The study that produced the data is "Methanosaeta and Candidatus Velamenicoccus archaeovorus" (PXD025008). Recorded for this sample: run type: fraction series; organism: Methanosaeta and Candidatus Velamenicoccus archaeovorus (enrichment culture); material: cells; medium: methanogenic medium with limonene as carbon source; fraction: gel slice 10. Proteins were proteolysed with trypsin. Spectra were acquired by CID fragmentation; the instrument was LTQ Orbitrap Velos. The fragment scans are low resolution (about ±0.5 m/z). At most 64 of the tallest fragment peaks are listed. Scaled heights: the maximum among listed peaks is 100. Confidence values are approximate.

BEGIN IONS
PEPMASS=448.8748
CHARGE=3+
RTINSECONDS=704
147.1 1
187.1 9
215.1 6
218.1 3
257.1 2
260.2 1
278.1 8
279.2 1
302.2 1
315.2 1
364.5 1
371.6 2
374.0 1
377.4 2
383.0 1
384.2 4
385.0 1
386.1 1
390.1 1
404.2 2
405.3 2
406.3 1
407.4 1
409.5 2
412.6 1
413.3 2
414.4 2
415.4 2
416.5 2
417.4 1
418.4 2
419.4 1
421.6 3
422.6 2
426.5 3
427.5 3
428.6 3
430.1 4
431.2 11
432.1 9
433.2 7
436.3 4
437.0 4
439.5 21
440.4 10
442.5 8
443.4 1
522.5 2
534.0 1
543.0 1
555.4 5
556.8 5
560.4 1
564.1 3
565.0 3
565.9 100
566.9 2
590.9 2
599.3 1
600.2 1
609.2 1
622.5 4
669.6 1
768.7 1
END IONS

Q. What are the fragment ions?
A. 218.1 (y2 +AK) | 384.2 (y7++) | 522.5 (y9++ +M(+15.99)E) | 565.9 (y10++ +S) | 622.5 (y11++ +L) | 215.1 (b2 +TL) | 564.1 (b10++) | 431.2 (b4-H2O) | 187.1 (a2)

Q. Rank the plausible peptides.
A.
* TLSM(+15.99)EPGHEEAK (0.95)